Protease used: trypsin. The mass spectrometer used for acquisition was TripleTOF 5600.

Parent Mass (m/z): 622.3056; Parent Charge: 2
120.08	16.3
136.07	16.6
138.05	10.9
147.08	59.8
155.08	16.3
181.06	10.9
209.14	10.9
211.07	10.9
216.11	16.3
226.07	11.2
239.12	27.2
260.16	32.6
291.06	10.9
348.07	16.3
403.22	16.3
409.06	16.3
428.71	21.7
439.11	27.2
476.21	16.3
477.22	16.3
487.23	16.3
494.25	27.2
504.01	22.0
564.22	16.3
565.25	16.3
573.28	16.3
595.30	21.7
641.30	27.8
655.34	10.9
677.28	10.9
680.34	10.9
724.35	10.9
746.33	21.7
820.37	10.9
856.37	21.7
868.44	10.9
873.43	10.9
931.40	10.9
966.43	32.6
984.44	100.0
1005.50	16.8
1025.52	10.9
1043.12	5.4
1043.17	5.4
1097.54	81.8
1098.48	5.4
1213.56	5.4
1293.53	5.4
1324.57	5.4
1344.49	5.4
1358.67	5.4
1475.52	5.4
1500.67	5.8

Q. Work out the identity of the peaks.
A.
147.08,y1
260.16,y2
1005.50,y9
239.12,b2
641.30,b6
428.71,b8++
984.44,b9
1097.54,b10
724.35,b7-H2O
966.43,b9-H2O
120.08,Imm-F

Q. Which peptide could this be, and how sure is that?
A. HTPGTFTNQLQ
Reliability: fairly high

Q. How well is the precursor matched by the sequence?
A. The error is -2.1 ppm, given a calculated m/z of 622.3069.

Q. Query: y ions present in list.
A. y1, y2 and y9.

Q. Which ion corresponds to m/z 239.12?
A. Ion b2 is the peak at m/z 239.12: the first 2 residues (HT), charge 1+.

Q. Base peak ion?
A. The annotation at m/z 984.44 is b9, which stands for the first 9 residues (HTPGTFTNQ), charge 1+.